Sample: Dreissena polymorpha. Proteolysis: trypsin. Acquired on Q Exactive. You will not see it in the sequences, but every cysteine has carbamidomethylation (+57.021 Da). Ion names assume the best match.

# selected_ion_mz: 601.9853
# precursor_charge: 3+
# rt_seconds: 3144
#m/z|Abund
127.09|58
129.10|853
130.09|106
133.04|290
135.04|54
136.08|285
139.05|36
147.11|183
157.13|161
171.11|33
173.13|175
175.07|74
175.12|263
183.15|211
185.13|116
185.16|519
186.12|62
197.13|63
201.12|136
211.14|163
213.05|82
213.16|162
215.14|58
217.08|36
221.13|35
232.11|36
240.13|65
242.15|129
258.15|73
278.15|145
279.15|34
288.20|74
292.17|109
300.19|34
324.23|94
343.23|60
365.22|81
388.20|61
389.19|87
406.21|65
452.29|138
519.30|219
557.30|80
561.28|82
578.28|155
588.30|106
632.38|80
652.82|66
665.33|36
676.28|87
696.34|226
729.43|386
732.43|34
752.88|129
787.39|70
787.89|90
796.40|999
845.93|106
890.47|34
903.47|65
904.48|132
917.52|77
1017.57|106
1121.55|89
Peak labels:
175.12: y1 +R
578.28: y4 +CSR
588.30: y9++
652.82: y10++ +E
696.34: y11++ +S
752.88: y12++ +L
796.40: y13++ +S
845.93: y14++ +V
213.16: b2 +LV
300.19: b3 +S
676.28: y5-NH3
787.39: y13-H2O++
787.89: y13-NH3++
185.16: a2
133.04: imm C(cam)
Ranked matches:
1) LVSLSEQQLIDCSRR (99%)
Mods: only the fixed ones
Matched intensity: 37%
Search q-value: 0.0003